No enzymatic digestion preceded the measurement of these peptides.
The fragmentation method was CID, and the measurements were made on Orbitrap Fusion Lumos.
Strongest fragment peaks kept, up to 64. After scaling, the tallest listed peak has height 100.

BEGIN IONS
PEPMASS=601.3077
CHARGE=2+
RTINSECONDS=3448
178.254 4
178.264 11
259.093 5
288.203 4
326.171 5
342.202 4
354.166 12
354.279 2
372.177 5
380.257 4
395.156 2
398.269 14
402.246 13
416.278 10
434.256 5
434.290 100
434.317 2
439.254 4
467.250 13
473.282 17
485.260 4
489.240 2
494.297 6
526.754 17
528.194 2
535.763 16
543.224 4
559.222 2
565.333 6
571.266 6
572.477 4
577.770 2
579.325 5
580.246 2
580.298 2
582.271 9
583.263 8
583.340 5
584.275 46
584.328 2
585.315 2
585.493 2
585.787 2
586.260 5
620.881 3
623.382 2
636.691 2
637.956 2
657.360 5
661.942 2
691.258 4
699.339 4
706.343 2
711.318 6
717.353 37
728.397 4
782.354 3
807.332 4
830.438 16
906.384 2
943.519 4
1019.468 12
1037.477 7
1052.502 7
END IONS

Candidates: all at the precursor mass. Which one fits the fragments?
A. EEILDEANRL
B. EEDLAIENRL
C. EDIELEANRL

Candidate A, EEILDEANRL.

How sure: 99%
Interpreted peaks: 288.203 y2+, 402.246 y3+, 473.282 y4+, 717.353 y6+, 830.438 y7+, 943.519 y8+, 259.093 b2+, 372.177 b3+, 485.260 b4+, 535.763 b9++, 699.339 y6-H2O+, 354.166 b3-H2O+, 467.250 b4-H2O+, 582.271 b5-H2O+, 711.318 b6-H2O+, 782.354 b7-H2O+, 1052.502 b9-H2O+, 526.754 b9-H2O++, 342.202 internal ILD